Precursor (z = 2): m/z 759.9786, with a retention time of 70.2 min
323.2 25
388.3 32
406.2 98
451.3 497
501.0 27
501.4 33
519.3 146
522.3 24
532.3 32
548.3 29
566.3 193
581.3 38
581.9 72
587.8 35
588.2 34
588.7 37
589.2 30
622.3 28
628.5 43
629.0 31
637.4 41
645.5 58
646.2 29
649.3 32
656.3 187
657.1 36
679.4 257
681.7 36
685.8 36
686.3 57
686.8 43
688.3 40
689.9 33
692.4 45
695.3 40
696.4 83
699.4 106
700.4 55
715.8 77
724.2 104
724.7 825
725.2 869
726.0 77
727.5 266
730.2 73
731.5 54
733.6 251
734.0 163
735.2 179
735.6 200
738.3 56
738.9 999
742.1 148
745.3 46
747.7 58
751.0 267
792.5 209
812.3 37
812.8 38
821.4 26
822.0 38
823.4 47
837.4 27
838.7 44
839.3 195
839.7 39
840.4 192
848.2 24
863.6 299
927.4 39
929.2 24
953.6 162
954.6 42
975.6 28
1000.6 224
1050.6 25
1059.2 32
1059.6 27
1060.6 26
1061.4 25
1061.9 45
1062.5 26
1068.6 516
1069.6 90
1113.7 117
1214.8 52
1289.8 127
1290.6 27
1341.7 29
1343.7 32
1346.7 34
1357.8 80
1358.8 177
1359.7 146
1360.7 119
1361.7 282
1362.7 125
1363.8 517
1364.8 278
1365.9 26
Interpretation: (+304.21)-TLHALLDK(+304.21)
Conf.: 99%
Modified residues: a TMTpro tag on the N-terminus and a TMTpro tag on K8; Formula: C57[13C]14H121N13[15N]4O18; Calculated mass: 1517.9427 Da; Intensity explained: 30%; Bonds covered: 7 of 7; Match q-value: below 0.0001; Protein: PspA-associated domain-containing protein (KY5_2151c, A0A291Q624); Location: 43-50; Taxon: Streptomyces formicae; Measured neutral mass: 1517.943 Da; Order taken from the database: none
Ions assigned:
- b1, 406.2
- y1, 451.3
- b2-H2O, 501.4
- b2, 519.3
- y2, 566.3
- b3, 656.3
- y3, 679.4
- b4, 727.5
- precursor-H2O^2, 751.0
- y4, 792.5
- y5, 863.6
- b6, 953.6
- b6 iso1, 954.6
- y6, 1000.6
- b7-H2O, 1050.6
- b7, 1068.6
- b7 iso1, 1069.6
- y7, 1113.7

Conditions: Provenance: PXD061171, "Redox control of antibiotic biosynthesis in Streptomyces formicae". Species: Streptomyces formicae. Sample details: material: whole-cell biomass; medium: SFM agar; time: 5 days growth. Protease for the digest: trypsin. Instrument = Orbitrap Eclipse; fragmentation = CID. Expect fragment mass errors of up to 0.5 m/z.